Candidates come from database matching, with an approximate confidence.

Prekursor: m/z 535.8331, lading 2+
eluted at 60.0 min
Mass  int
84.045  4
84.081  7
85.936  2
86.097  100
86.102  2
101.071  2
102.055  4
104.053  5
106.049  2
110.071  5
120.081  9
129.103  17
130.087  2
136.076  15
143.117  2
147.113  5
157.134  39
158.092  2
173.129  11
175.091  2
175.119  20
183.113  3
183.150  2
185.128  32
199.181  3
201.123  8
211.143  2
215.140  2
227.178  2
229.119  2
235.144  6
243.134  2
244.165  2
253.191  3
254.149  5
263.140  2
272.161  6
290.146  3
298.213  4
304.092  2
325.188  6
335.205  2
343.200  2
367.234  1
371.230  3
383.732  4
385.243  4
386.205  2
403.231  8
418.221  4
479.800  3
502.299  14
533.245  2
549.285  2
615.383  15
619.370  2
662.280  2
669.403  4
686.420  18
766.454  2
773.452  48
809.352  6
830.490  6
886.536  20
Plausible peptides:
1. ALISALVLDR | 0.99
PTMs: none
Error: +2.0 ppm
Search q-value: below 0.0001
Protein match: Peroxiredoxin (SAMN05192540_3272, A0A1H4SU95)
Position in protein: 176-185
Peaks accounted for: y1 175.119, y2 290.146, y3 403.231, y4 502.299, y5 615.383, y6 686.420, y7 773.452, y8 886.536, b2 185.128, b3 298.213, b4 385.243, y1-NH3 158.092, y3-NH3 386.205, b4-H2O 367.234, a2 157.134, IS-CO internal 173.129, IS-H2O internal 183.113, LI-CO internal 199.181, IS internal 201.123, LI internal 227.178, LD internal 229.119, ISA-H2O internal 254.149, ISA internal 272.161, SALV internal 371.230, immonium L/I 86.097

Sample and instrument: The sample was taken from Maribacter sp. MAR_2009_72. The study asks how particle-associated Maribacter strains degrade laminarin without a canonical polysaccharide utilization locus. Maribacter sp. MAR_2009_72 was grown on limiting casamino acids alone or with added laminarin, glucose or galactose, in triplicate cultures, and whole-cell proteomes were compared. Conditions of this sample: strain: MAR_2009_72 (DSM 29384); material: cells; medium: HaHa_100V with 0.3 g/L casamino acids; treatment: galactose; dose: 2 g/L; time: harvest at OD600 0.25. Enzyme: trypsin. Mass spectrometer: Q Exactive HF. Fragmentation method: HCD.